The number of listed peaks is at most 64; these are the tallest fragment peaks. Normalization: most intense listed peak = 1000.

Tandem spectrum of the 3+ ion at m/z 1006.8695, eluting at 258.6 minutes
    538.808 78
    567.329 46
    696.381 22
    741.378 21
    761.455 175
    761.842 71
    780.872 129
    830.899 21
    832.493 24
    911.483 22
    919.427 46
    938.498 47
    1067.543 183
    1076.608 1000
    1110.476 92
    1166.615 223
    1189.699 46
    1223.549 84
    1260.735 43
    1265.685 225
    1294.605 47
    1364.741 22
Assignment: FC(cam)LEQAGIKPSDVDVVAIPFAPISLFGK [45%]; FC(cam)LEQAGIKPSDVDVVAIPFAPISIFGK [45%]
The sequence fits with Ile and with Leu.
Observed mass: 3017.587 Da
Interpreted peaks (top candidate):
y10: 1076.608
y7: 761.455
b14^2+: 780.872
y10^2+: 538.808
b8: 919.427
y11: 1189.699
y12: 1260.735
y8: 832.493

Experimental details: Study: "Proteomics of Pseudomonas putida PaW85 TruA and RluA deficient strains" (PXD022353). The sample was sourced from Pseudomonas putida KT2440. Conditions of this sample: strain: PaW85 (KT2440 isogenic); material: whole cells; genotype: rluA deletion; medium: M9 glucose + casamino acids; time: mid-log phase. Proteins were cut into peptides with trypsin. Mass spectrometer: LTQ Orbitrap XL.